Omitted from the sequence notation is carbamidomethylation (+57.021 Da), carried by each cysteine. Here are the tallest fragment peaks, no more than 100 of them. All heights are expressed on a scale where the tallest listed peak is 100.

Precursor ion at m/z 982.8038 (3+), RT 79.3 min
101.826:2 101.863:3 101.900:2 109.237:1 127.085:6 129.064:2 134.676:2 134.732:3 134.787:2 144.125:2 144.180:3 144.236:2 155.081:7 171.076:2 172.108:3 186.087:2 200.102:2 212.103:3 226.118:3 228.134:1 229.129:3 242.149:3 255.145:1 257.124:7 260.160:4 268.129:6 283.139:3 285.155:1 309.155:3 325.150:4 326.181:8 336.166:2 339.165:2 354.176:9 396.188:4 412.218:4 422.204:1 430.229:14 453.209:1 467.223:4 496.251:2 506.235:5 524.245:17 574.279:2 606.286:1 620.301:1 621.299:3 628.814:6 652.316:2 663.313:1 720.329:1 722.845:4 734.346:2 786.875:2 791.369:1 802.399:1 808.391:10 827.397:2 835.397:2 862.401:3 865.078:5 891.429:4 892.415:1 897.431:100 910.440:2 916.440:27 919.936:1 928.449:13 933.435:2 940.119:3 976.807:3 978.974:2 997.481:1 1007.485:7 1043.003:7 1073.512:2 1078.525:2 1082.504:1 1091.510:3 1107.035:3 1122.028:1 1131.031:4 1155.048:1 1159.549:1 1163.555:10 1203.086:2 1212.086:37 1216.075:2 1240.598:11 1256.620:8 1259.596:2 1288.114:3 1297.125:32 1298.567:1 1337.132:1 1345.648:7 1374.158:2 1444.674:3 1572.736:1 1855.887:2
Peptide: GAAGPP[Oxidation]GPP[Oxidation]GAAGTP[Oxidation]GLQGMP[Oxidation]GERGGLGSP[Oxidation]GP[Oxidation]K (prob. 75%)
Neutral mass: 2945.390 Da
Assigned peaks:
- y26++, 1212.086
- y28++, 1297.125
- y30+++, 916.440
- b7, 524.245
- y4, 430.229
- y19++, 928.449
- y27++, 1240.598
- y25++, 1163.555
- b5, 354.176
- y13, 1256.620
- a5, 326.181
- y22++, 1043.003
- internal-GP, 155.081
- y21++, 1007.485
- b4, 257.124
- y29++, 1345.648
- y13++, 628.814
- internal-GP-CO, 127.085
- internal-GPP[Oxidation], 268.129
- b7-H2O, 506.235
- b6, 467.223
- y4-H2O, 412.218
- y2, 260.160
- y15++, 722.845
- internal-GPP[Oxidation]G, 325.150
- b11, 862.401
- y31+++, 940.119
- a3, 172.108
- internal-AGP, 226.118
- b8, 621.299
- y28-H2O++, 1288.114
- b14, 1091.510
- y24++, 1107.035
- precursor-H2O+++, 976.807
- y2-H2O, 242.149
- a4, 229.129
- y15, 1444.674
- y16++, 786.875
- b2, 129.064
- b12, 933.435
- y19, 1855.887
- a7, 496.251
- internal-P[Oxidation]G, 171.076
- internal-QG, 186.087
- y30++, 1374.158
- y26-H2O++, 1203.086
- y20++, 978.974
- y23++, 1078.525
- b9, 734.346
- b5-H2O, 336.166
- b3, 200.102
- y6, 574.279
- internal-AGPP[Oxidation], 339.165
- b24++, 1073.512
- y25-NH3++, 1155.048
- b10, 791.369
- internal-GGL, 228.134
- y13-NH3++, 620.301
- y19-NH3++, 919.936
- internal-GGLG, 285.155
- y29-NH3++, 1337.132
- y16, 1572.736

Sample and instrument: Source organism: Homo sapiens. The sample: material: brain; extract: sarkosyl-insoluble fraction; method: label-free LC-MS/MS, Q Exactive Plus. Digestion was done with trypsin. Fragmentation type: HCD.